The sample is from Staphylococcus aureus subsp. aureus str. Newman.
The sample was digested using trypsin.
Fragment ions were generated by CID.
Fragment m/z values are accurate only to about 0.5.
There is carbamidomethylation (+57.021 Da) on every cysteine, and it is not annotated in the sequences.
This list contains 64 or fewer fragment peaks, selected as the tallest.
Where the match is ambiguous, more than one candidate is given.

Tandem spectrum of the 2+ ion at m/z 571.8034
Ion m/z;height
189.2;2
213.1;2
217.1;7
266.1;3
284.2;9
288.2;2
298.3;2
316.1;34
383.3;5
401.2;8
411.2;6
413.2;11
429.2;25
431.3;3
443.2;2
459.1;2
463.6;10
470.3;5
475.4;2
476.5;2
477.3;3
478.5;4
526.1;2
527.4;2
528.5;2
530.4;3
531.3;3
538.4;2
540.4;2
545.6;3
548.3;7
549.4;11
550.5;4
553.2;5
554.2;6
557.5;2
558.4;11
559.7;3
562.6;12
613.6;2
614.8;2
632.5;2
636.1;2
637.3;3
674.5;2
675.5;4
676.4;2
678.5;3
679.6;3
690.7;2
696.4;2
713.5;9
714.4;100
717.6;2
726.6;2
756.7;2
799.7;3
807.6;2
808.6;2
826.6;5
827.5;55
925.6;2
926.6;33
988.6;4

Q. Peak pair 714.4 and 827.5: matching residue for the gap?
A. Subtraction gives 113.1, which matches the residue mass of leucine or isoleucine (L/I) (113.1).

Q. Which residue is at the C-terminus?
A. Lysine, K.

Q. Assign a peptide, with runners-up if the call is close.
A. TDVLFPWEK[Label:13C(6)15N(2)]
How sure: 99%

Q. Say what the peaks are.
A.
714.4 y5
827.5 y6
316.1 b3
926.6 y7
429.2 b4
562.6 p-18(2+)
549.4 y4-18
558.4 b5-18
463.6 y7(2+)
284.2 y2
217.1 b2
548.3 a5
411.2 b4-18
470.3 y3
550.5 y4-18 13C
988.6 b8
266.1 y2-18
189.2 a2
288.2 a3